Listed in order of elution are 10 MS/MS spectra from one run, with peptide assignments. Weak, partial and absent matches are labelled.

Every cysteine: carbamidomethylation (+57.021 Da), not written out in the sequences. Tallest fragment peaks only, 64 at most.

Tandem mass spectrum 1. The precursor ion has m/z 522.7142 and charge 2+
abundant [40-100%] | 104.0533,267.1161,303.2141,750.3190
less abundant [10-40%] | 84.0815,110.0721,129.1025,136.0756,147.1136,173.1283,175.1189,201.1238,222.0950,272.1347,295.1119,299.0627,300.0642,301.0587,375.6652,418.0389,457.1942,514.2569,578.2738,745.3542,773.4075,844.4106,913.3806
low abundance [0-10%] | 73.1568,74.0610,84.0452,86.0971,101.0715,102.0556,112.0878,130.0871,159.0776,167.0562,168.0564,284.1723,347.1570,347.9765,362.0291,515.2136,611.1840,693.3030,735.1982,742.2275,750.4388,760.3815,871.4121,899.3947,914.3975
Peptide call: MYGDCDKR
Probability correct: 99%
Monoisotopic mass: 1043.4165 Da
From protein: M15 family metallopeptidase (F7D13_08965, A0ABX6EJN6)
Ions assigned: 175.12 is y1, 303.21 is y2, 578.27 is y4, 693.30 is y5, 347.16 is y5^2, 750.32 is y6, 375.67 is y6^2, 913.38 is y7, 457.19 is y7^2, 295.11 is b2, 742.23 is b6, 267.12 is a2, 84.08 is immonium K-17, 104.05 is immonium M, 112.09 is immonium R-17, 136.08 is immonium Y

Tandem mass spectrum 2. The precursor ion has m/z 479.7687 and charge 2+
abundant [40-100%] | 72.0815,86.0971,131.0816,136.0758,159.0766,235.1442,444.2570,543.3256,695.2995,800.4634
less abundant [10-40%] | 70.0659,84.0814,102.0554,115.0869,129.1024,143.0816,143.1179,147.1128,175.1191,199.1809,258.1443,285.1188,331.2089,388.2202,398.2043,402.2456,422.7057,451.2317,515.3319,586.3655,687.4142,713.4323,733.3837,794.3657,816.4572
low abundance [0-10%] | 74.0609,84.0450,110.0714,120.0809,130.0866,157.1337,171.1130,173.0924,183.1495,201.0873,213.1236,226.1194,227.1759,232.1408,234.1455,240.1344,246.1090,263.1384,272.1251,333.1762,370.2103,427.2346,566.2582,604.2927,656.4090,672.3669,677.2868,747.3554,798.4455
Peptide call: SASGLVPTAR
Probability correct: 99%
Monoisotopic mass: 957.5243 Da
From protein: LysR family transcriptional regulator (EHO51_14360, A0A3G8M996)
Ions assigned: 175.12 is y1, 444.26 is y4, 543.33 is y5, 656.41 is y6, 713.43 is y7, 800.46 is y8, 159.08 is b2, 246.11 is b3, 427.23 is y4-17, 285.12 is b4-18, 398.20 is b5-18, 131.08 is a2, 240.13 is int SGL-18, 258.14 is int SGL, 70.07 is immonium P, 72.08 is immonium V, 74.06 is immonium T, 86.10 is immonium L/I
Likely co-fragmented peptide: AAETALAGVR (2+, m/z 479.77): 143.08 is b2, 272.13 is b3, 331.21 is y3, 402.25 is y4, 515.33 is y5, 586.37 is y6, 687.41 is y7, 816.46 is y8

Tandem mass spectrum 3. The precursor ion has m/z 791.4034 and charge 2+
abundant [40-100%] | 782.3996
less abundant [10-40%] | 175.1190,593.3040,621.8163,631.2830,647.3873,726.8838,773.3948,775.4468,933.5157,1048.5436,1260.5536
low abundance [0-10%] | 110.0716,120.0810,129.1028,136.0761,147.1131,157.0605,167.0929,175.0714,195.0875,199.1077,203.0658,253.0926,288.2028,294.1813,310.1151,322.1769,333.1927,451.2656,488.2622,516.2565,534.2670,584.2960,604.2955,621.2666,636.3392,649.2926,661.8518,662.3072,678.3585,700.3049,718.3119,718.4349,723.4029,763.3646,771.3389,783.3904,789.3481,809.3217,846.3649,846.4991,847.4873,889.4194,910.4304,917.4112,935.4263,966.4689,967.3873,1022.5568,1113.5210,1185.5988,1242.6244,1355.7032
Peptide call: EPLGHDSAGAPVYLR
Probability correct: 99%
Monoisotopic mass: 1580.7947 Da
From protein: Aconitate hydratase (acnA, A0ABX6EJ83)
Ions assigned: 175.12 is y1, 288.20 is y2, 451.27 is y3, 647.39 is y5, 775.45 is y7, 933.52 is y9, 1048.54 is y10, 1185.60 is y11, 593.30 is y11^2, 1242.62 is y12, 621.82 is y12^2, 1355.70 is y13, 678.36 is y13^2, 726.88 is y14^2, 534.27 is b5, 649.29 is b6, 935.43 is b10, 584.30 is y11-18^2, 322.18 is b3-18, 516.26 is b5-18, 631.28 is b6-18, 718.31 is b7-18, 789.35 is b8-18, 917.41 is b10-18, 199.11 is a2, 782.40 is parent-18^2, 167.09 is int GH-28, 175.07 is int DS-28, 195.09 is int GH, 203.07 is int DS, 253.09 is int HD, 310.12 is int GHD, 110.07 is immonium H, 136.08 is immonium Y

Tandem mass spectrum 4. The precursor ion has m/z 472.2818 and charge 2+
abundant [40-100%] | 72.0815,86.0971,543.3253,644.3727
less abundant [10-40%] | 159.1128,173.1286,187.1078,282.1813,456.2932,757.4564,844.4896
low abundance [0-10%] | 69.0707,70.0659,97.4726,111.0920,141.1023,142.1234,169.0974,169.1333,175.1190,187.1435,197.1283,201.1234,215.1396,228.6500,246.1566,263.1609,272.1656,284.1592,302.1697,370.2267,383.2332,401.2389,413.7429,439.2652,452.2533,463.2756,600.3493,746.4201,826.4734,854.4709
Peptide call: VSITSPIAR
Probability correct: 60%
Lower-ranked matches: VSLTSPIAR (confidence 35%)
The sequence fits with Ile and with Leu.
Ions assigned for the leading candidate: 175.12 is y1, 246.16 is y2, 456.29 is y4, 228.65 is y4^2, 543.33 is y5, 272.17 is y5^2, 644.37 is y6, 757.46 is y7, 844.49 is y8, 187.11 is b2, 401.24 is b4, 439.27 is y4-17, 263.16 is y5-18^2, 370.23 is y7-18^2, 826.47 is y8-18, 413.74 is y8-18^2, 169.10 is b2-18, 282.18 is b3-18, 383.23 is b4-18, 159.11 is a2, 463.28 is parent-18^2, 173.13 is int SI-28, 187.14 is int IT-28, 197.13 is int IT-18, 201.12 is int SI, 215.14 is int IT, 284.16 is int SIT-18, 302.17 is int SIT, 70.07 is immonium P, 72.08 is immonium V, 86.10 is immonium L/I

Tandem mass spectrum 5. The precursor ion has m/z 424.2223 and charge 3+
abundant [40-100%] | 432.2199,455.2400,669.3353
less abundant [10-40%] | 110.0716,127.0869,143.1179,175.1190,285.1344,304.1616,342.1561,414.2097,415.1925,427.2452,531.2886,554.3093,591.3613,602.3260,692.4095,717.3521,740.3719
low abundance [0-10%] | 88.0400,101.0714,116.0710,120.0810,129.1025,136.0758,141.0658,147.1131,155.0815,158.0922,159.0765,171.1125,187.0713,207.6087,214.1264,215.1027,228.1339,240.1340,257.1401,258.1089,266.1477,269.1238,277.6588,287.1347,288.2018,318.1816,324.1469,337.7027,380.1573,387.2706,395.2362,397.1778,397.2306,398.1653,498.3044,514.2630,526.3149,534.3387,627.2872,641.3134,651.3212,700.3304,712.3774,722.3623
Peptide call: HFGIVDAVQER
Probability correct: 99%
Monoisotopic mass: 1269.6466 Da
From protein: ATP-dependent Clp protease proteolytic subunit (clpP, A0A3G8M4R0)
Ions assigned: 175.12 is y1, 304.16 is y2, 432.22 is y3, 531.29 is y4, 266.15 is y4^2, 602.33 is y5, 717.35 is y6, 285.13 is b2, 342.16 is b3, 455.24 is b4, 554.31 is b5, 277.66 is b5^2, 669.34 is b6, 740.37 is b7, 158.09 is y1-17, 287.13 is y2-17, 414.21 is y3-18, 415.19 is y3-17, 207.61 is y3-18^2, 514.26 is y4-17, 700.33 is y6-17, 324.15 is b3-18, 651.32 is b6-18, 722.36 is b7-18, 257.14 is a2, 427.25 is a4, 526.31 is a5, 712.38 is a7, 143.12 is int GI-28, 159.08 is int DA-28, 171.11 is int GI, 187.07 is int DA, 215.10 is int VD, 228.13 is int VQ, 258.11 is int QE, 318.18 is int FGI, 88.04 is immonium D, 101.07 is immonium Q, 110.07 is immonium H, 120.08 is immonium F

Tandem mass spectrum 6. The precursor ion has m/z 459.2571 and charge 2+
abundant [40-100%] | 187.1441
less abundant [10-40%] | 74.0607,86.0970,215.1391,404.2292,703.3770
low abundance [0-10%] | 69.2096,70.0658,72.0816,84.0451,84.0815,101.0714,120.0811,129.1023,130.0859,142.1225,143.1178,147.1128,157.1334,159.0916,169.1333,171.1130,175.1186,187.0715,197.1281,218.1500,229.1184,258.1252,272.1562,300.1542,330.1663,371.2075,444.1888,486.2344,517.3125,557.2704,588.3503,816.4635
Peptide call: TLDAIWAK
Probability correct: 99%
Monoisotopic mass: 916.5018 Da
From protein: Endolytic murein transglycosylase (mltG, A0A3G8M9G3)
Ions assigned: 147.11 is y1, 218.15 is y2, 404.23 is y3, 517.31 is y4, 588.35 is y5, 703.38 is y6, 816.46 is y7, 215.14 is b2, 330.17 is b3, 129.10 is y1-18, 130.09 is y1-17, 197.13 is b2-18, 74.06 is a1, 187.14 is a2, 187.07 is int DA, 229.12 is int LD, 258.13 is int WA, 300.15 is int LDA, 371.21 is int AIW, 486.23 is int DAIW, 84.08 is immonium K-17, 86.10 is immonium L/I, 159.09 is immonium W

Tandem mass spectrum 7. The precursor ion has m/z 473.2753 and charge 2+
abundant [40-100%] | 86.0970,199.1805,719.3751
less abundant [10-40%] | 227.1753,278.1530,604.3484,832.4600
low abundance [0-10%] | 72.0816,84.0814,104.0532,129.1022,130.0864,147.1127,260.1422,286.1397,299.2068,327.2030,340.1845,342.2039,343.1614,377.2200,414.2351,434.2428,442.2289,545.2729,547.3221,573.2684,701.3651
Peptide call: LLDGLGVMK
Probability correct: 99%
Monoisotopic mass: 944.5365 Da
From protein: Small ribosomal subunit protein bS16 (rpsP, A0A3G8M7C3)
Ions assigned: 147.11 is y1, 278.15 is y2, 377.22 is y3, 434.24 is y4, 547.32 is y5, 604.35 is y6, 719.38 is y7, 832.46 is y8, 227.18 is b2, 342.20 is b3, 129.10 is y1-18, 130.09 is y1-17, 260.14 is y2-18, 701.37 is y7-18, 199.18 is a2, 286.14 is int LDG, 327.20 is int GLGV, 343.16 is int DGLG, 72.08 is immonium V, 84.08 is immonium K-17, 86.10 is immonium L/I, 104.05 is immonium M

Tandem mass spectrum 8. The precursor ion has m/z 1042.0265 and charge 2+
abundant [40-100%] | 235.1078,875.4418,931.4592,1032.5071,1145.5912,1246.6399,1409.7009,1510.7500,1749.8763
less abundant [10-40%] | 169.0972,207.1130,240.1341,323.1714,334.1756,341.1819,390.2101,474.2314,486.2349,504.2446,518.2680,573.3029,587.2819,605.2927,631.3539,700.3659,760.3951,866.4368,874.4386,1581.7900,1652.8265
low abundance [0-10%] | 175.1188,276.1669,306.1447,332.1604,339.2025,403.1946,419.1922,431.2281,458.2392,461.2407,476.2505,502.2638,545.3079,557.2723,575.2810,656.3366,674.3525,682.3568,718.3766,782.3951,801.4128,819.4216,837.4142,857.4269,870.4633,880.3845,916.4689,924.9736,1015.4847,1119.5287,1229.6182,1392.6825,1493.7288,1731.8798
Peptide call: YAVPAATYTITGNELQNTR
Probability correct: 99%
Monoisotopic mass: 2082.0382 Da
Ions assigned: 175.12 is y1, 276.17 is y2, 390.21 is y3, 518.27 is y4, 631.35 is y5, 760.40 is y6, 874.44 is y7, 931.46 is y8, 1032.51 is y9, 1145.59 is y10, 1246.64 is y11, 1409.70 is y12, 1510.75 is y13, 1581.79 is y14, 1652.83 is y15, 1749.88 is y16, 875.44 is y16^2, 924.97 is y17^2, 235.11 is b2, 334.18 is b3, 431.23 is b4, 502.26 is b5, 573.30 is b6, 674.35 is b7, 837.41 is b8, 1015.48 is y9-17, 1229.62 is y11-17, 1392.68 is y12-17, 1493.73 is y13-17, 782.40 is y14-18^2, 1731.88 is y16-18, 866.44 is y16-18^2, 916.47 is y17-17^2, 656.34 is b7-18, 207.11 is a2, 545.31 is a6, 169.10 is int PA, 240.13 is int PAA, 339.20 is int AVPA, 341.18 is int PAAT, 504.24 is int PAATY, 605.29 is int PAATYT

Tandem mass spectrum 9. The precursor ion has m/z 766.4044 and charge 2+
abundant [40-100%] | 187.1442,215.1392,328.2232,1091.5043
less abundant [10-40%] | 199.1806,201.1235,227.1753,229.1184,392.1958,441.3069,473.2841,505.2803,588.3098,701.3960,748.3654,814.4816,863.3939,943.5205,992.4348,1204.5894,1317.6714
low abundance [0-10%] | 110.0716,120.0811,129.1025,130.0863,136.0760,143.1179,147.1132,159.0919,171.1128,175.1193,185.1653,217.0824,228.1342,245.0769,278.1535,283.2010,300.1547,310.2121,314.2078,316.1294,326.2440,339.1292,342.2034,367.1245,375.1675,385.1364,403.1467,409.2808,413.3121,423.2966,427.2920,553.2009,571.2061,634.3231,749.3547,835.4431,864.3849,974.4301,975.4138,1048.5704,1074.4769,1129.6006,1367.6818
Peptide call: TILIVEDNELNMK
Probability correct: 99%
Monoisotopic mass: 1530.7963 Da
Ions assigned: 147.11 is y1, 278.15 is y2, 392.20 is y3, 505.28 is y4, 634.32 is y5, 748.37 is y6, 863.39 is y7, 992.43 is y8, 1091.50 is y9, 1204.59 is y10, 1317.67 is y11, 215.14 is b2, 328.22 is b3, 441.31 is b4, 129.10 is y1-18, 130.09 is y1-17, 375.17 is y3-17, 974.43 is y8-18, 975.41 is y8-17, 1074.48 is y9-17, 310.21 is b3-18, 423.30 is b4-18, 1367.68 is b12-18, 187.14 is a2, 413.31 is a4, 199.18 is int IL-28, 201.12 is int VE-28, 217.08 is int ED-28, 227.18 is int IL, 228.13 is int LN, 229.12 is int VE, 245.08 is int ED, 326.24 is int LIV, 342.20 is int IVE

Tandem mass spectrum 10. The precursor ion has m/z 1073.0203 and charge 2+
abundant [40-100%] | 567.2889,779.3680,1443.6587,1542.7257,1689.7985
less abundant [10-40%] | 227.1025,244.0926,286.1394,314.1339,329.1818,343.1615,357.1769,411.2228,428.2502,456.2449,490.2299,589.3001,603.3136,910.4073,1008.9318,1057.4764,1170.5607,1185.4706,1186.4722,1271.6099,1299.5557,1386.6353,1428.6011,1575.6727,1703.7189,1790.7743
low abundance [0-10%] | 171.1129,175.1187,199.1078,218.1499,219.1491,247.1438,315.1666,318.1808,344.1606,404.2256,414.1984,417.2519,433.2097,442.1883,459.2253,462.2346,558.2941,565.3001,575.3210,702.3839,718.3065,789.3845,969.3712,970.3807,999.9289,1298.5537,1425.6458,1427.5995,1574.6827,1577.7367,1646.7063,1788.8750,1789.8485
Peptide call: IGDAVFVGDTLFMPDYGTAR
Probability correct: 75%
Lower-ranked matches: IGDAVFVGDTIFMPDYGTAR (confidence 20%)
The sequence fits with Ile and with Leu.
Ions assigned for the leading candidate: 175.12 is y1, 404.23 is y4, 567.29 is y5, 779.37 is y7, 910.41 is y8, 1057.48 is y9, 1170.56 is y10, 1271.61 is y11, 1386.64 is y12, 1443.66 is y13, 1542.73 is y14, 1689.80 is y15, 1788.88 is y16, 171.11 is b2, 286.14 is b3, 357.18 is b4, 456.24 is b5, 603.31 is b6, 702.38 is b7, 1425.65 is y13-18, 329.18 is a4, 428.25 is a5, 575.32 is a6, 219.15 is int VF-28, 244.09 is int GDA, 247.14 is int VF, 318.18 is int AVF, 343.16 is int GDAV, 417.25 is int AVFV, 433.21 is int DAVF

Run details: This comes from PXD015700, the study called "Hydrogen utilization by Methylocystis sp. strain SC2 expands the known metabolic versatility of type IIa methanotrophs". Origin (species): Methylocystis hydrogenophila. Sample details: strain: SC2; material: cells. The proteins underwent trypsin digestion. The instrument used was Q Exactive.